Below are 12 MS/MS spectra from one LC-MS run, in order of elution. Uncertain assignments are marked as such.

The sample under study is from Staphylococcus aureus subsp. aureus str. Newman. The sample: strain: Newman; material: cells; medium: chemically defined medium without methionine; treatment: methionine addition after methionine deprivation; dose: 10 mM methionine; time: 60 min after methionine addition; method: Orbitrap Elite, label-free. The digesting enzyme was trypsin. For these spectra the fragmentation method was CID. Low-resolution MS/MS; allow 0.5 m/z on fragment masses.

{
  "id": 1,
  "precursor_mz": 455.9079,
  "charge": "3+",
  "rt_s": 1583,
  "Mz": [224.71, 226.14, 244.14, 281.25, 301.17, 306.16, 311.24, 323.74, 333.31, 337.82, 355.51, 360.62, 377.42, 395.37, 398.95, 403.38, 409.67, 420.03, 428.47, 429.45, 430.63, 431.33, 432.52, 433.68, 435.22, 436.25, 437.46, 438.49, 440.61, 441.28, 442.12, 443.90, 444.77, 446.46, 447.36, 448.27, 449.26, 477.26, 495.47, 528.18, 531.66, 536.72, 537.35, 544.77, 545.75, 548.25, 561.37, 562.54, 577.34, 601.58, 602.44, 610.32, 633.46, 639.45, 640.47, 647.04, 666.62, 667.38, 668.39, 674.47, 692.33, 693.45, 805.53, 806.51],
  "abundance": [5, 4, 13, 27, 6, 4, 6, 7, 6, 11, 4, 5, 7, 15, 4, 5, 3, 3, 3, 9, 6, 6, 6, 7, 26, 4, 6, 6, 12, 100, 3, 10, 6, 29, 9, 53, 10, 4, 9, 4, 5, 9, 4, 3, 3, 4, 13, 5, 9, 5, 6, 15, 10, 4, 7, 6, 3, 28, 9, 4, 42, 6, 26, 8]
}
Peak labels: 281.25 = b4++, 311.24 = b2, 337.82 = b5++ or y6-H2O++, 395.37 = b6++, 403.38 = y7++, 448.27 = b3, 449.26 = b3 isotope, 495.47 = b8++, 561.37 = b4, 562.54 = b4 isotope, 577.34 = y5, 610.32 = b10++, 674.47 = b5, 692.33 = y6, 693.45 = y6 isotope, 805.53 = y7, 806.51 = y7 isotope
Peptide call: (cam)-RPHILDAETEK - 0.65; or RPH(cam)ILDAETEK - 0.05
The doubt is over which residue is modified.

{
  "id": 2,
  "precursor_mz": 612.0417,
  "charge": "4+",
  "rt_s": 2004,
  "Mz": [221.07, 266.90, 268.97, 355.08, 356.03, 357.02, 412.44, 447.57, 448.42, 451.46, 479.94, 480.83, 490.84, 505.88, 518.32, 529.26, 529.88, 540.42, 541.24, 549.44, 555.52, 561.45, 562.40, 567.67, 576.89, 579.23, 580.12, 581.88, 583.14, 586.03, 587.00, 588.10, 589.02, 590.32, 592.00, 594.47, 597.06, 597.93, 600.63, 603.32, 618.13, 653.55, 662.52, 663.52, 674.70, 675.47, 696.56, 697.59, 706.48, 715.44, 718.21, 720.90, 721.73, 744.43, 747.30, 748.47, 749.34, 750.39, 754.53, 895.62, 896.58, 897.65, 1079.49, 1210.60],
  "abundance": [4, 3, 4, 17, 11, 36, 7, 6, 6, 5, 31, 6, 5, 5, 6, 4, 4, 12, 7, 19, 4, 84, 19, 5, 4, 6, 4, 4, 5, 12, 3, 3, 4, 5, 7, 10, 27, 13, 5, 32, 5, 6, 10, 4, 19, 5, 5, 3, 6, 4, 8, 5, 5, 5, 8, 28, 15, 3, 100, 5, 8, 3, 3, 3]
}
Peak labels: 355.08 = b4, 479.94 = y9++, 540.42 = b10-H2O++, 549.44 = b10++ or y15-H2O+++, 561.45 = y10++, 597.06 = b11-H2O++, 662.52 = b12++, 674.70 = y12++, 896.58 = b8, 897.65 = b8 isotope, 1079.49 = b10-H2O, 1210.60 = b11
Peptide call: AIVAHC(cam)EDNSLIYGGAM(ox)HEGKR as its M+1 isotope - 0.95
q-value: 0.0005

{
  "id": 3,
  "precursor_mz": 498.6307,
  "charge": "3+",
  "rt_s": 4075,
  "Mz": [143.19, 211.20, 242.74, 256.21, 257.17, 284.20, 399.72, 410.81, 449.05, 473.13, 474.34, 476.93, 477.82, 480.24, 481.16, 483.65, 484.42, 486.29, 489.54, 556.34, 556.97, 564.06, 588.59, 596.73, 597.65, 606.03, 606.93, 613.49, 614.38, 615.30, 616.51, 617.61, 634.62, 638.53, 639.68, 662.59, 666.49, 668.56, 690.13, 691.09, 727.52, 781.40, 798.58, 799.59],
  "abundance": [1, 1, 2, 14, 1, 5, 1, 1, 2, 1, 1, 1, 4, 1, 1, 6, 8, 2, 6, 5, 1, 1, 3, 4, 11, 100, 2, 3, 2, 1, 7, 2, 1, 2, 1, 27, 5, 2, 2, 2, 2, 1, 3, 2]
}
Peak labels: 242.74 = y4++, 256.21 = a2 or y2-H2O, 284.20 = b2, 484.42 = y4, 556.34 = y10++, 606.03 = y11++, 613.49 = y5, 662.59 = y12++
Peptide call: (cam)-ILVRPSGTEPLVR - 0.65

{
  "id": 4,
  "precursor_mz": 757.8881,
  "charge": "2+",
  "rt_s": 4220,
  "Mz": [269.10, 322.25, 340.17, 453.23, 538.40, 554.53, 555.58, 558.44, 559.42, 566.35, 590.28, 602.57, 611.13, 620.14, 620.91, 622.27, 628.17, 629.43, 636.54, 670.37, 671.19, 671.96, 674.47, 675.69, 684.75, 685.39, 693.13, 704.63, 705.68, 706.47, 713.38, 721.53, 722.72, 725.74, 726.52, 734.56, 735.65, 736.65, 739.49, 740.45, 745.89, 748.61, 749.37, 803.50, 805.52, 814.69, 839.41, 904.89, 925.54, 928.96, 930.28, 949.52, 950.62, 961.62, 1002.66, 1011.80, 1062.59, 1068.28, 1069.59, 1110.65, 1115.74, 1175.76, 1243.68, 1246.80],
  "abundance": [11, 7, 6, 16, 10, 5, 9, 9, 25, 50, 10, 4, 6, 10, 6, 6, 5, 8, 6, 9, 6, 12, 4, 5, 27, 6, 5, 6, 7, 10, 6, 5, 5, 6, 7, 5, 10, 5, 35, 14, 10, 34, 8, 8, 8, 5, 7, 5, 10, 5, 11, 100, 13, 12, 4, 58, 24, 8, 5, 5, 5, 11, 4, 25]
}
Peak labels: 269.10 = b2, 322.25 = b3-H2O, 340.17 = b3, 453.23 = b4, 538.40 = a5, 566.35 = b5, 590.28 = y4, 748.61 = precursor-H2O++, 925.54 = b8, 949.52 = y7, 950.62 = y7 isotope, 1062.59 = y8, 1110.65 = b9, 1175.76 = y9, 1246.80 = y10
Peptide call: HMALLPYVK(cam)EEQ - 0.70

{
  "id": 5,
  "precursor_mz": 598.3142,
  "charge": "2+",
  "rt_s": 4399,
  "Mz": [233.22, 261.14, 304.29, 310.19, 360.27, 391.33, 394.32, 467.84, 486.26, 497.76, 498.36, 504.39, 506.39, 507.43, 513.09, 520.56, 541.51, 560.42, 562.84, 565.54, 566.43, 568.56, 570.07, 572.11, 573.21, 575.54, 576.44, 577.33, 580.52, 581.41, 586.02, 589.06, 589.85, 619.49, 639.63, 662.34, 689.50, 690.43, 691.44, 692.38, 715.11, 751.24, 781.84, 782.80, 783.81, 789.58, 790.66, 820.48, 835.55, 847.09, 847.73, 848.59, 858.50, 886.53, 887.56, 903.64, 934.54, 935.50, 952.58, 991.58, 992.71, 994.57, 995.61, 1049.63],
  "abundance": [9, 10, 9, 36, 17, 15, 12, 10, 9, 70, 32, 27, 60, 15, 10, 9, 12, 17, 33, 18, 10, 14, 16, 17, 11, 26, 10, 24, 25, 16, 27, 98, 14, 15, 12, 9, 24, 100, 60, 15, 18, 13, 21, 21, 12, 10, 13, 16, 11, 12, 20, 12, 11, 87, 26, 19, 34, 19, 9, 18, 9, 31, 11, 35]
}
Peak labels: 360.27 = y4, 486.26 = b5-H2O, 497.76 = y10++, 504.39 = b5, 560.42 = y6, 589.06 = precursor-H2O++, 691.44 = y7, 692.38 = y7 isotope, 790.66 = y8, 835.55 = b8, 847.73 = y9, 848.59 = y9 isotope, 991.58 = b10, 992.71 = b10 isotope, 994.57 = y10, 995.61 = y10 isotope
Peptide call: SIM(ox)GVMSLGVGK as its M+1 isotope - 0.98
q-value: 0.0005

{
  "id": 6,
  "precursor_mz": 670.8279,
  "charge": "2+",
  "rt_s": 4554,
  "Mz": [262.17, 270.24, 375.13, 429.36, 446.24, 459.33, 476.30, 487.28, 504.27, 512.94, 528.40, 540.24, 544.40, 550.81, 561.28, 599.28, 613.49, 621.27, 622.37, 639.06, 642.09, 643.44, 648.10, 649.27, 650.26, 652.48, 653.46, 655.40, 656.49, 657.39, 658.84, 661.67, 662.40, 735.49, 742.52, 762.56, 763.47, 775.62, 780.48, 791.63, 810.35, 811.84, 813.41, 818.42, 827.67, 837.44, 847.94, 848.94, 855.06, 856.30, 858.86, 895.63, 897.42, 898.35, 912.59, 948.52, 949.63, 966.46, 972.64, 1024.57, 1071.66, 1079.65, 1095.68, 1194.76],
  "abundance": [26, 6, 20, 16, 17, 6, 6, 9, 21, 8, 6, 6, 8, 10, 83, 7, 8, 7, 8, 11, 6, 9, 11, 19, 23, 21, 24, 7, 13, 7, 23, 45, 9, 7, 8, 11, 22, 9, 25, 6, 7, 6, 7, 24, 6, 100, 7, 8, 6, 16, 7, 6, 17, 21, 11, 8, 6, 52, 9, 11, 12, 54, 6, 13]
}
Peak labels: 262.17 = b2, 375.13 = b3, 446.24 = y4, 476.30 = a4, 487.28 = b4-NH3, 504.27 = b4, 540.24 = y9++, 544.40 = y5-NH3, 561.28 = y5, 649.27 = b5-H2O, 650.26 = b5-NH3, 661.67 = precursor-H2O++, 763.47 = b6-NH3, 780.48 = b6, 837.44 = y7, 966.46 = y8, 1079.65 = y9
Peptide call: FNLEYIN(deam)NNAK - 0.95
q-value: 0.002

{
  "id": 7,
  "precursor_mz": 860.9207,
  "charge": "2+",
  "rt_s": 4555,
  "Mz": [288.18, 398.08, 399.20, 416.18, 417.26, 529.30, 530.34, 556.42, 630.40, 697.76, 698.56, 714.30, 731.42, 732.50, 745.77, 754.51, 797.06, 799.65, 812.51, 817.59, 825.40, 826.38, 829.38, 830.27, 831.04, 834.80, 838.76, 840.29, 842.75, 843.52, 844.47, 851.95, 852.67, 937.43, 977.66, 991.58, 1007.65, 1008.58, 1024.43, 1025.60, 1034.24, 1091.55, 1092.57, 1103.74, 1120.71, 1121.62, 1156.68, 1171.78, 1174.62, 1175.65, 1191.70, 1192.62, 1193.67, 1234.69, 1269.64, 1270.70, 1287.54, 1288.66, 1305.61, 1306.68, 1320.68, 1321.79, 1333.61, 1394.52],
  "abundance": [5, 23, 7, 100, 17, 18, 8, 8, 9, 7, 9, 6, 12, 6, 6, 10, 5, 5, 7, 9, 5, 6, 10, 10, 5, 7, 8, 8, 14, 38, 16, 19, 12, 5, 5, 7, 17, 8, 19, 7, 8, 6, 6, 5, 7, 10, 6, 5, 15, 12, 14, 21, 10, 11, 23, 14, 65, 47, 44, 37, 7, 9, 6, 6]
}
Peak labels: 398.08 = y4-H2O, 416.18 = y4, 417.26 = y4 isotope, 529.30 = y5, 630.40 = y6, 731.42 = y7, 732.50 = y7 isotope, 825.40 = y15++, 843.52 = b8-H2O or y8-NH3, 851.95 = precursor-H2O++, 1007.65 = y9, 1008.58 = y9 isotope, 1091.55 = b10, 1120.71 = y10, 1174.62 = b11-H2O or y11-NH3, 1191.70 = y11, 1192.62 = b11, 1193.67 = b11 isotope, 1287.54 = b12-H2O, 1288.66 = b12-H2O isotope, 1305.61 = b12, 1306.68 = b12 isotope, 1320.68 = y12
Peptide call: AETVEALM(ox)ETTLPN(deam)GK - 0.90
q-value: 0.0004

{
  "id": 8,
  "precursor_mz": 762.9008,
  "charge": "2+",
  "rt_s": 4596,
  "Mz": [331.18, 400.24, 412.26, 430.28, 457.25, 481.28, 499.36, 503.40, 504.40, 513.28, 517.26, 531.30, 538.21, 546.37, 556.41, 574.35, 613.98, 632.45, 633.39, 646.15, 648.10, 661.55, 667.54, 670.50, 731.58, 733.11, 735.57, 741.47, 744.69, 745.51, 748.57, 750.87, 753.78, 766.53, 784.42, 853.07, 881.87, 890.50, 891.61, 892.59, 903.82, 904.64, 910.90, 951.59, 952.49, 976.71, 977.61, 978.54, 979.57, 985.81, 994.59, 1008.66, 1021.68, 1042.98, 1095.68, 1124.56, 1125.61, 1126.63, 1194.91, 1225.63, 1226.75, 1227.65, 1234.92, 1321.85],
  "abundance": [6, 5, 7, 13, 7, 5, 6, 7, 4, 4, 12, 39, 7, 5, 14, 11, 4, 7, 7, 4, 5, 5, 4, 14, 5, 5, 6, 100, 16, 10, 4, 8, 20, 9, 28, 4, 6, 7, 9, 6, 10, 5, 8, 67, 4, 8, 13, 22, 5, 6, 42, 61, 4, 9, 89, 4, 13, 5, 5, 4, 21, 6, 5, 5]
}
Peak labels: 331.18 = b4, 412.26 = b5-H2O, 430.28 = b5, 499.36 = b6-H2O, 513.28 = y4-H2O, 517.26 = b6, 531.30 = y4, 556.41 = b7-H2O, 574.35 = b7, 741.47 = y6, 753.78 = precursor-H2O++, 766.53 = b9-H2O, 784.42 = b9, 951.59 = y8, 952.49 = y8 isotope, 976.71 = b11-H2O, 994.59 = b11, 1008.66 = y9, 1095.68 = y10
Peptide call: SGADVSGPIPLPTE(cam)K - 0.40; or SGADVSGPIPLPTEK(cam) - 0.35
The doubt is over which residue is modified.

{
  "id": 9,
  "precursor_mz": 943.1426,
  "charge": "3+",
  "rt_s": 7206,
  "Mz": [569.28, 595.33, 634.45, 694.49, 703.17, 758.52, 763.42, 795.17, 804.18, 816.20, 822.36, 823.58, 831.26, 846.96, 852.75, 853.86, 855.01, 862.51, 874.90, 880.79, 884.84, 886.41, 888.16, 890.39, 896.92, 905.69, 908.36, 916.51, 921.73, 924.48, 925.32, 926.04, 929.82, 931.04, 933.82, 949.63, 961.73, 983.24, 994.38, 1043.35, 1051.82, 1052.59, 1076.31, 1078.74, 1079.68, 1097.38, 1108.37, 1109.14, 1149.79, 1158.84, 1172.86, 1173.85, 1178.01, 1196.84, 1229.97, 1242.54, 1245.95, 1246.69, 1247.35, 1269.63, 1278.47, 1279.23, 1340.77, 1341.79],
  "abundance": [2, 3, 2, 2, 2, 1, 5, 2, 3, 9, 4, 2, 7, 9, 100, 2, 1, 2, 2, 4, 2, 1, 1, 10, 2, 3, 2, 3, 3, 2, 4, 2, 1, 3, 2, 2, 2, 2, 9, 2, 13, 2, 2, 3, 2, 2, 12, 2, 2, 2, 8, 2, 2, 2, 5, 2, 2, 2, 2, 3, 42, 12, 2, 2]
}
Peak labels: 595.33 = b6-NH3, 763.42 = y6, 816.20 = y14++, 822.36 = b8-H2O, 846.96 = y22-H2O+++, 852.75 = y22+++, 862.51 = y7, 880.79 = y15++, 890.39 = y23+++, 949.63 = y8, 994.38 = y17++, 1051.82 = y18++, 1078.74 = y9, 1079.68 = y9 isotope, 1108.37 = y19++, 1278.47 = y22++
Peptide call: TGLPNELDLN(deam)EPERVAESVELM(ox)NLK - 0.40; or TGLPNELDLNEPERVAESVELM(ox)NLK as its M+1 isotope - 0.40
Deamidation and a 13C precursor both add about 1 Da.

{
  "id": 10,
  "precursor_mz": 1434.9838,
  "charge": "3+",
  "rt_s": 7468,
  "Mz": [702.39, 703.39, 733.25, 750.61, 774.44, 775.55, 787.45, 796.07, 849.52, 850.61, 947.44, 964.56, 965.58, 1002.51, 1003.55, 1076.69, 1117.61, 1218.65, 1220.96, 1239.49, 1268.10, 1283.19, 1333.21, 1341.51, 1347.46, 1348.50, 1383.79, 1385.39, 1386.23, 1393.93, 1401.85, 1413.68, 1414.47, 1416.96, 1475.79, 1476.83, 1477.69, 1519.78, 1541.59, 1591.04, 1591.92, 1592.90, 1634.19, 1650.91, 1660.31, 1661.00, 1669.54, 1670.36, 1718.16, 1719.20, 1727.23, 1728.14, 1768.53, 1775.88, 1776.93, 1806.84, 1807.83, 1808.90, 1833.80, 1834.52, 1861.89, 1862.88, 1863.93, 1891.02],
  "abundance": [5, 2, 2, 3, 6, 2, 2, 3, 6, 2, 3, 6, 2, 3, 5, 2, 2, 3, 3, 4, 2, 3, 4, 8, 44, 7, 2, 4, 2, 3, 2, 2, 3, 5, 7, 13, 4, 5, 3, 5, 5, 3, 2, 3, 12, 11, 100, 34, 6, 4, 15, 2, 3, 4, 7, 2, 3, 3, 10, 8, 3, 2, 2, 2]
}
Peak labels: 774.44 = y6, 775.55 = y6 isotope, 796.07 = y14++, 849.52 = b7, 850.61 = b7 isotope, 964.56 = b8, 965.58 = b8 isotope, 1002.51 = y8, 1076.69 = y19++, 1117.61 = y9, 1218.65 = y10, 1413.68 = b25++, 1475.79 = y13, 1660.31 = y30-H2O++, 1661.00 = y30-NH3++, 1669.54 = y30++, 1727.23 = y31++, 1806.84 = y16, 1833.80 = y33++
Peptide call: FDPYLNVDPGTMSPYQ(deam)HGEVFVTDDGAETDLDLGHYER as its M+2 isotope - 0.70; or FDPYLNVDPGTMSPYQHGEVFVTDDGAETDLDLGHYER as its M+3 isotope - 0.20
Deamidation and a 13C precursor both add about 1 Da.

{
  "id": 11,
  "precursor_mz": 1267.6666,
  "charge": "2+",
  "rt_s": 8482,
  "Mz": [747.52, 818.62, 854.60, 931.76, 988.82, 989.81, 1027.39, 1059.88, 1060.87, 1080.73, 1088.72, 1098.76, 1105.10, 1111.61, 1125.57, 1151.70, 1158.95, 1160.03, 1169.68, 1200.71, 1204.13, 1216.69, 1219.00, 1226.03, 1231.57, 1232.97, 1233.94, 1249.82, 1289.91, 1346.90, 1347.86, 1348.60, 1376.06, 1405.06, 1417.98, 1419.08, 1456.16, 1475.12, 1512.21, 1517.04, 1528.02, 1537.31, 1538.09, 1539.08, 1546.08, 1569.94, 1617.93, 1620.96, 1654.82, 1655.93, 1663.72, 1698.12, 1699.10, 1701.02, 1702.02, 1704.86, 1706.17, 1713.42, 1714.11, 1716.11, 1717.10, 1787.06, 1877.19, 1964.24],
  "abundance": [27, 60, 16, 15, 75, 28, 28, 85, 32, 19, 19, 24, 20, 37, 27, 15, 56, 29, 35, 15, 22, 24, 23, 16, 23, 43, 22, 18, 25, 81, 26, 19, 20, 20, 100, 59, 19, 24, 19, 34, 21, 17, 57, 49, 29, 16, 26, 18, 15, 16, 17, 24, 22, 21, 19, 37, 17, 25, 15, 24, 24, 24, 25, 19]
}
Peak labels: 747.52 = y7, 818.62 = y8, 931.76 = y9, 988.82 = y10, 989.81 = y10 isotope, 1059.88 = y11, 1060.87 = y11 isotope, 1088.72 = a12, 1098.76 = b12-H2O, 1158.95 = y12, 1160.03 = y12 isotope, 1169.68 = b13-H2O, 1289.91 = y13, 1346.90 = y14, 1347.86 = y14 isotope, 1417.98 = y15, 1419.08 = y15 isotope, 1517.04 = y16, 1528.02 = b17-H2O, 1546.08 = b17, 1617.93 = y17, 1698.12 = b19-H2O, 1699.10 = b19-H2O isotope, 1704.86 = y18, 1716.11 = b19, 1717.10 = b19 isotope, 1787.06 = b20, 1877.19 = y20, 1964.24 = y21
Peptide call: VVNTVGSGDSTVAGMVAGIASGLTIEK as its M+1 isotope - 0.99
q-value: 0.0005

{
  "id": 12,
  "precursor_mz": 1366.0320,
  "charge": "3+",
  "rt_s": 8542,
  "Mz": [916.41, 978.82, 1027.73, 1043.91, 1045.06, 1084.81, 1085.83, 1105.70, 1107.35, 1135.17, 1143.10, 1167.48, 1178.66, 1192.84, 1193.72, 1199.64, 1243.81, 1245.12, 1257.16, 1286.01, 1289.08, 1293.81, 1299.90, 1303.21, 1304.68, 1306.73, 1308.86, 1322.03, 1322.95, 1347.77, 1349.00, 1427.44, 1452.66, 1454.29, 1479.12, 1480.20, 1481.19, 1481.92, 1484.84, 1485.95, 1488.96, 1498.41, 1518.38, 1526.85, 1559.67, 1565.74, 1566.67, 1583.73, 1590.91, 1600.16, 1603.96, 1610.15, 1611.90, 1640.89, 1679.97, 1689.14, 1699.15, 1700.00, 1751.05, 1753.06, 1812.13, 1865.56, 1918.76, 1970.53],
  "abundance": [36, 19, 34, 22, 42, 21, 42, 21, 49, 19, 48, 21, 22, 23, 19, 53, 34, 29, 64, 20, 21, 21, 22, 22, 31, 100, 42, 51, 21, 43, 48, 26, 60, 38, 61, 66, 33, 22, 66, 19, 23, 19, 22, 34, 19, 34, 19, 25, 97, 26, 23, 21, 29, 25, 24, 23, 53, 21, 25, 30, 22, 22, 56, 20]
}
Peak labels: 916.41 = y8, 1043.91 = b19++, 1143.10 = b22++, 1192.84 = y10, 1193.72 = y10 isotope, 1199.64 = b23++, 1243.81 = b12, 1257.16 = b24++, 1306.73 = y23++ or b25++, 1322.03 = y11, 1322.95 = y11 isotope, 1427.44 = y25++, 1452.66 = b27++, 1484.84 = y12, 1485.95 = y12 isotope, 1583.73 = y13, 1590.91 = b29++, 1600.16 = b15, 1699.15 = y14, 1700.00 = y14 isotope, 1812.13 = y15, 1865.56 = y33++
Peptide call: GPIVHEQALVQALKDN(deam)EIEGAALDVYEFEPDITDDLK - 0.70; or GPIVHEQALVQ(deam)ALKDNEIEGAALDVYEFEPDITDDLK - 0.15